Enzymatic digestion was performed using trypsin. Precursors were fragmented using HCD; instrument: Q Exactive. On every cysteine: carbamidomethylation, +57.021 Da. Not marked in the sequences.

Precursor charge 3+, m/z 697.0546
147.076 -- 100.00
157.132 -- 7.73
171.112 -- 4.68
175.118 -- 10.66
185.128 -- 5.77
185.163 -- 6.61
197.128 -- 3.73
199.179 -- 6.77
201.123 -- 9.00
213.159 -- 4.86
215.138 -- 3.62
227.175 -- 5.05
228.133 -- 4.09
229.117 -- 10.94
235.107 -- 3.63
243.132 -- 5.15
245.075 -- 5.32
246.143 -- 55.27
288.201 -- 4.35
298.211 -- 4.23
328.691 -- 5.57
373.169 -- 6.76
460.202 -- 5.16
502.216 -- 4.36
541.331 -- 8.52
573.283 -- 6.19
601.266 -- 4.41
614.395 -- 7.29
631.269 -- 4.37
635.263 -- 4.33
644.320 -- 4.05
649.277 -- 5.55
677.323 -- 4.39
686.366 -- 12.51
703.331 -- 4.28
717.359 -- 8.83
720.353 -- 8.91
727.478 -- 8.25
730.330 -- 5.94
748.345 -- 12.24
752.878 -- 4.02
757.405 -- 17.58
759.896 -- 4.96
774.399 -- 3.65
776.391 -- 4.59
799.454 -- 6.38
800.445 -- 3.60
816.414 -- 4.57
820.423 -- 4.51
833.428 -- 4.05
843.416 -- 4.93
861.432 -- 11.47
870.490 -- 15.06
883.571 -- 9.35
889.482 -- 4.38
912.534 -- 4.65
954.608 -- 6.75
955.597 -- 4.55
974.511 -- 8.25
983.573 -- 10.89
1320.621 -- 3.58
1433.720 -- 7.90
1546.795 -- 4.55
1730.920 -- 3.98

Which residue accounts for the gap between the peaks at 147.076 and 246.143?
The gap is 99.067, which matches valine (V), residue mass 99.068.

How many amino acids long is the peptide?
A total of 19 residues.

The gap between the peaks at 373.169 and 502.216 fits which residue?
The gap comes to 129.047. The residue that fits is glutamate (E), residue mass 129.043.

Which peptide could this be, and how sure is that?
LGSDEFVLLSEKDILAIVQ
Conf.: secure, 99%

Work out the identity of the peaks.
y1+ +Q (147.076), y2+ +V (246.143), b2+ +LG (171.112), b4+ +SD (373.169), b5+ +E (502.216), b6+ +F (649.277), b7+ +V (748.345), b8+ +L (861.432), b9+ +L (974.511), b13+ (1433.720), b13++ (717.359), b14+ +I (1546.795), b16+ +LA (1730.920), y2-H2O+ (228.133), y2-NH3+ (229.117), b6-H2O+ (631.269), b7-H2O+ (730.330), b8-H2O+ (843.416), a7+ (720.353), int(LA-CO) (157.132), int(LA) (185.128), int(VL-CO) (185.163), int(LL-CO) (199.179), int(LS) (201.123), int(VL) (213.159), int(LL) (227.175), int(DE) (245.075), int(ILA) (298.211), int(SEKD) (460.202)

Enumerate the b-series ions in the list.
b2, b4, b5, b6, b7, b8, b9, b13, b14 and b16.

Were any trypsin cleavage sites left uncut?
The count is 1, after K12.

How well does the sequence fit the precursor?
The theoretical value, m/z 697.0524, yields a relative error of +3.1 ppm.

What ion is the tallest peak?
The peak at m/z 147.076 is assigned to y1+, which represents the last residue (Q), charge 1+.